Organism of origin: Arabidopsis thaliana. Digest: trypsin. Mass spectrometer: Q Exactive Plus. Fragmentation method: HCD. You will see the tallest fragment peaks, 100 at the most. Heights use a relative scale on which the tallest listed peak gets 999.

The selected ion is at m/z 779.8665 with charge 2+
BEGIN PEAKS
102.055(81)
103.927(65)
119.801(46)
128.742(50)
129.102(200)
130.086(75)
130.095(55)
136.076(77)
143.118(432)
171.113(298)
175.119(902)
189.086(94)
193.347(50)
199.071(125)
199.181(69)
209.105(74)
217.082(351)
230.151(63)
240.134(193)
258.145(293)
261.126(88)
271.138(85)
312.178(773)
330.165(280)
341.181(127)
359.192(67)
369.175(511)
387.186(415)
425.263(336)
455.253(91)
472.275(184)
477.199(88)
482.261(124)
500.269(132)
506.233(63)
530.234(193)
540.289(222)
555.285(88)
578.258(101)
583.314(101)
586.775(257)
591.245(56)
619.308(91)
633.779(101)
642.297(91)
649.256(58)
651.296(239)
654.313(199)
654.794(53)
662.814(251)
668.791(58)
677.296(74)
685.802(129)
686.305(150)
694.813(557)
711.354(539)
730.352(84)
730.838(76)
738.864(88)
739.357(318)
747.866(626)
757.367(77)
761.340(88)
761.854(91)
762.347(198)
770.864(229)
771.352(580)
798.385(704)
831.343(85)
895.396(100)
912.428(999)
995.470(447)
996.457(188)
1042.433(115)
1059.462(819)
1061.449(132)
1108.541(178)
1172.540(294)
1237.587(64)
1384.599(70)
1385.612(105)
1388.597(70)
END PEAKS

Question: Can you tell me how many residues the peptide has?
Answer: Residue count: 14.

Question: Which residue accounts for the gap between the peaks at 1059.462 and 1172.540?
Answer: Subtraction gives 113.078, which matches the residue mass of leucine or isoleucine (L/I) (113.084).

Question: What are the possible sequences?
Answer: GLSELM(+15.99)NSGNDIHR 99%

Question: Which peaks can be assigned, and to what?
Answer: 102.055 -> imm. E, 143.118 -> a2, 171.113 -> b2, 175.119 -> y1, 189.086 -> int(SE-CO), 199.071 -> int(SE-H2O), 217.082 -> int(SE), 230.151 -> a3, 240.134 -> b3-H2O, 258.145 -> b3, 261.126 -> int(LM(+15.99)), 312.178 -> y2, 330.165 -> int(LSE), 359.192 -> a4, 369.175 -> b4-H2O, 387.186 -> b4, 425.263 -> y3, 472.275 -> a5, 477.199 -> int(SELM(+15.99)), 482.261 -> b5-H2O, 500.269 -> b5, 530.234 -> y9++, 540.289 -> y4, 578.258 -> y10-NH3++, 586.775 -> y10++, 642.297 -> y11-H2O++, 651.296 -> y11++, 662.814 -> y12-CH4SO++, 685.802 -> y12-H2O++, 686.305 -> y12-NH3++, 694.813 -> y12++, 711.354 -> y6, 747.866 -> precursor-CH4SO++, 761.340 -> b7, 770.864 -> precursor-H2O++, 771.352 -> precursor-NH3++, 798.385 -> y7, 831.343 -> b8-NH3, 895.396 -> y8-NH3, 912.428 -> y8, 995.470 -> y9-CH4SO, 1042.433 -> y9-NH3, 1059.462 -> y9, 1108.541 -> y10-CH4SO, 1172.540 -> y10, 1237.587 -> y11-CH4SO, 1384.599 -> b13, 1385.612 -> b13 isotope

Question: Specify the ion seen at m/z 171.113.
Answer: At m/z 171.113 the ion is b2, which denotes the first 2 residues (GL), charge 1+.

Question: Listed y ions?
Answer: y1, y2, y3, y4, y6, y7, y8, y9, y10, y11 and y12.

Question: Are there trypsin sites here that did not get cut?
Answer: No.